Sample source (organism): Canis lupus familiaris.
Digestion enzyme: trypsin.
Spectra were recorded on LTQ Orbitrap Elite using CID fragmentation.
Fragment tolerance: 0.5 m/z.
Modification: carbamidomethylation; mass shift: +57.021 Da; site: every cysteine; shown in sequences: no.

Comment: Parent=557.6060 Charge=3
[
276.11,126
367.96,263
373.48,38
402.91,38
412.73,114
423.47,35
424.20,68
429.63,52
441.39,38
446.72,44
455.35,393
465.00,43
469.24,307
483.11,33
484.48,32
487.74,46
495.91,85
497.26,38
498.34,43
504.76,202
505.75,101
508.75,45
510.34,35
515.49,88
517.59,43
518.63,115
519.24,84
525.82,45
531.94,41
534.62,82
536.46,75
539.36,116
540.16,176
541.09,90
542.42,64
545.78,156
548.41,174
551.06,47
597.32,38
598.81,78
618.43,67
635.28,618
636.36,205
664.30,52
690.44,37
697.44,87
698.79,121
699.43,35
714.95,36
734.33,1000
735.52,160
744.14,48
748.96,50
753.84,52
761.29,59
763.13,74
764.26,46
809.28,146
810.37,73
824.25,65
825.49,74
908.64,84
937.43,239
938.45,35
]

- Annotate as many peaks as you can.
  635.28 is y5+; 734.33 is y6+ +V; 367.96 is y6++; 424.20 is y7++ +I; 698.79 is y11++; 276.11 is b2+ +FK; 664.30 is b5+ +WSD; 824.25 is b6+ +C; 412.73 is b6++; 937.43 is b7+ +I; 469.24 is b7++; 518.63 is b8++ +V; 598.81 is b9++ +C; 697.44 is b11-H2O++; 636.36 is y5+ isotope; 735.52 is y6+ isotope; 938.45 is b7+ isotope

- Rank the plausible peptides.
  FKWSDCIVCNTLK (0.99)

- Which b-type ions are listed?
  b2, b5, b6, b7, b8 and b9.

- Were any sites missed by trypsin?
  Uncut after K2; total 1.